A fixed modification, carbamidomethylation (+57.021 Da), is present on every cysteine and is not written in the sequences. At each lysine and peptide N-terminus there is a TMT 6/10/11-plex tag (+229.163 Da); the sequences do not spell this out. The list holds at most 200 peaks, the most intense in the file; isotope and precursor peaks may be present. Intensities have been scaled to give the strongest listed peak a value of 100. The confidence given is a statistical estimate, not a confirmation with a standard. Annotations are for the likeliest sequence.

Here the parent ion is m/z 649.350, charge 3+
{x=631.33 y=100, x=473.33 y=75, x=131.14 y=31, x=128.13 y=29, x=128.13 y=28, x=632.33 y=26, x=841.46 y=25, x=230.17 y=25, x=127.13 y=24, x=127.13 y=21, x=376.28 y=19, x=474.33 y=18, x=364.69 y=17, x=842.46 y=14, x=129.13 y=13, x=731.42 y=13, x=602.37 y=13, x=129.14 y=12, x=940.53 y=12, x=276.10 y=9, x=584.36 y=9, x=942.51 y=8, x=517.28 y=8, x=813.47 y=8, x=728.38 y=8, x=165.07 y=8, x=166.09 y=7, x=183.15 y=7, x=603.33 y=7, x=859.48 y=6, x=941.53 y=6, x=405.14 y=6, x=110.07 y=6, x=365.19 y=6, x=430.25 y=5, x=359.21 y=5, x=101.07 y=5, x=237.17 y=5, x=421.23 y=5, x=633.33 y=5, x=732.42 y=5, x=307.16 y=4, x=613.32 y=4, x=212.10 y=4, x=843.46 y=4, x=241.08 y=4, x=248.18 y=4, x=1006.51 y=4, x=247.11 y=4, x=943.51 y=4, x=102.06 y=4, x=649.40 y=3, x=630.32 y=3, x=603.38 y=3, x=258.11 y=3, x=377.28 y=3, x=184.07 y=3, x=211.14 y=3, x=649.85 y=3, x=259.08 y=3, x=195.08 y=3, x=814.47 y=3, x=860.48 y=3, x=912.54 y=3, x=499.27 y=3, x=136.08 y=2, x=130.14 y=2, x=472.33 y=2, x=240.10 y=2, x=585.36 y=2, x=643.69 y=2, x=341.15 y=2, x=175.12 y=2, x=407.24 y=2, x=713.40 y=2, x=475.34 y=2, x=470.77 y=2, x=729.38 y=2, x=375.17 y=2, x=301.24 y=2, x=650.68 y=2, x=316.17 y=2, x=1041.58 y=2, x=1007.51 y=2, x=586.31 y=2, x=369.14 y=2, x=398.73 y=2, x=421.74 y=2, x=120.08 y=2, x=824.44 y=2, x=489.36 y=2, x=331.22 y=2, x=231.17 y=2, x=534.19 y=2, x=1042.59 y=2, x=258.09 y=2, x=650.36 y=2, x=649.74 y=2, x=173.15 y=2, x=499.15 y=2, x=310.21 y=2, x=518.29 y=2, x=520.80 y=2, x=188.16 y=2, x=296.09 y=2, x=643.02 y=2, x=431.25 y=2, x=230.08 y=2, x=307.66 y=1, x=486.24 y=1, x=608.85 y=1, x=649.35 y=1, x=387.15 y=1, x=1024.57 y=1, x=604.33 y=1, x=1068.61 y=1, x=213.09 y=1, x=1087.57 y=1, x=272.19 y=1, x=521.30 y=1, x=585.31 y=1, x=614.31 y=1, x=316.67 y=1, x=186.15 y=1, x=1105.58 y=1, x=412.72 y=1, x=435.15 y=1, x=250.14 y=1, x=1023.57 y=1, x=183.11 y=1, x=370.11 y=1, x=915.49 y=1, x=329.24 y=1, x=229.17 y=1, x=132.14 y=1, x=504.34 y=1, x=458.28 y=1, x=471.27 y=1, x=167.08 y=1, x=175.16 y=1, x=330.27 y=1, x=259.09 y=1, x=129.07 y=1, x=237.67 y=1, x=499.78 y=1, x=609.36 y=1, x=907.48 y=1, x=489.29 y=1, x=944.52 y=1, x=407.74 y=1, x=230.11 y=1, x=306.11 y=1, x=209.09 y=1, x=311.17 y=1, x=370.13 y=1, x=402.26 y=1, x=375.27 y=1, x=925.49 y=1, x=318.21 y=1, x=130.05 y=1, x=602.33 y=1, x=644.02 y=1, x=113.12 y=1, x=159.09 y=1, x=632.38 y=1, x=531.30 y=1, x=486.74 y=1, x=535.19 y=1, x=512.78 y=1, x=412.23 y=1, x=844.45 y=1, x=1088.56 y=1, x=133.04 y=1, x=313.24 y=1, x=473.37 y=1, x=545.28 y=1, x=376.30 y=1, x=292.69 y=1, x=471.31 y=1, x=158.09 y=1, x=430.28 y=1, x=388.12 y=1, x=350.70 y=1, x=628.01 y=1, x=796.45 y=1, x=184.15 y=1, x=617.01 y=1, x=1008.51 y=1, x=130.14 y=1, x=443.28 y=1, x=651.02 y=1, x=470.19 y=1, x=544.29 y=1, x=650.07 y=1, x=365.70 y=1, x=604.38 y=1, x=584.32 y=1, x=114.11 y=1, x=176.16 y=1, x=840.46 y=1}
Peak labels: 376.28: y1; 473.33: y2; 237.17: y2^2; 602.37: y3; 731.42: y4; 859.48: y5; 1006.51: y6; 1105.58: y7; 359.21: b1; 430.25: b2; 517.28: b3; 631.33: b4; 728.38: b5; 841.46: b6; 940.53: b7; 1087.57: b8; 584.36: y3-H2O; 292.69: y3-H2O^2; 713.40: y4-H2O; 421.23: y5-H2O^2; 942.51: y6-CH4SO; 1041.58: y7-CH4SO; 544.29: y7-H2O^2; 499.27: b3-H2O; 613.32: b4-H2O; 824.44: b6-NH3; 1023.57: b8-CH4SO; 331.22: a1; 402.26: a2; 489.29: a3; 603.33: a4; 813.47: a6; 912.54: a7; 628.01: p-CH4SO^3; 649.35: p^3; 183.15: int(PL-CO); 211.14: int(PL); 212.10: int(NP); 230.11: int(QE-CO); 240.10: int(QE-H2O); 241.08: int(EE-H2O); 247.11: int(VM(ox)); 258.11: int(QE); 259.09: int(EE); 276.10: int(M(ox)Q); 310.21: int(PLV); 369.14: int(QEE-H2O); 375.17: int(VM(ox)Q); 387.15: int(QEE); 405.14: int(M(ox)QE); 534.19: int(M(ox)QEE); 585.31: int(PLVM(ox)Q); 101.07: imm. Q; 102.06: imm. E; 230.17: cleaved tag; 127.13: reporter ion; 127.13: reporter ion; 128.13: reporter ion; 128.13: reporter ion; 129.13: reporter ion; 129.14: reporter ion; 130.14: reporter ion; 130.14: reporter ion; 131.14: reporter ion; 132.14: reporter ion+i; 184.15: int(PL-CO)+i; 231.17: cleaved tag+i; 237.67: y2^2+i; 377.28: y1+i; 421.74: y5-H2O^2+i; 431.25: b2+i; 474.33: y2+i; 475.34: y2+2i; 518.29: b3+i; 535.19: int(M(ox)QEE)+i; 585.36: y3-H2O+i; 603.38: y3+i; 604.33: a4+i; 604.38: y3+2i; 614.31: b4-H2O+i; 632.33: b4+i; 633.33: b4+2i; 729.38: b5+i; 732.42: y4+i; 814.47: a6+i; 842.46: b6+i; 843.46: b6+2i; 860.48: y5+i; 941.53: b7+i; 943.51: y6-CH4SO+i; 944.52: y6-CH4SO+2i; 1007.51: y6+i; 1008.51: y6+2i; 1024.57: b8-CH4SO+i; 1042.59: y7-CH4SO+i; 1088.56: b8+i
Peptide call: EASNPLVM(ox)QEEPK
Probability: 0.99
Competing matches: none
Mods: oxidation on M8
Elemental formula: C78[13C]8H142N18[15N]2O28S
Explained intensity: 81%
Bonds covered: 12 of 12
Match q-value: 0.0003
Source protein: Protein disulfide-isomerase (PDIA3, A0A669EG24)
Position in protein: 481-493
Taxon: Oreochromis niloticus
Residues whose order the peaks leave open: none

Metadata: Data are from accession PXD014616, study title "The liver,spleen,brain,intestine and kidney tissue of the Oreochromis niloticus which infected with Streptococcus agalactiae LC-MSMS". The biological material was derived from Oreochromis niloticus niloticus. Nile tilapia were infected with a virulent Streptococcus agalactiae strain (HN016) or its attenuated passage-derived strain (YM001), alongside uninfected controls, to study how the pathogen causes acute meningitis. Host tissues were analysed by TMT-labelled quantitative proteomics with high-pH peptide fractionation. The digest was prepared with trypsin. The mass spectrometer used was Q Exactive, with HCD as the fragmentation method.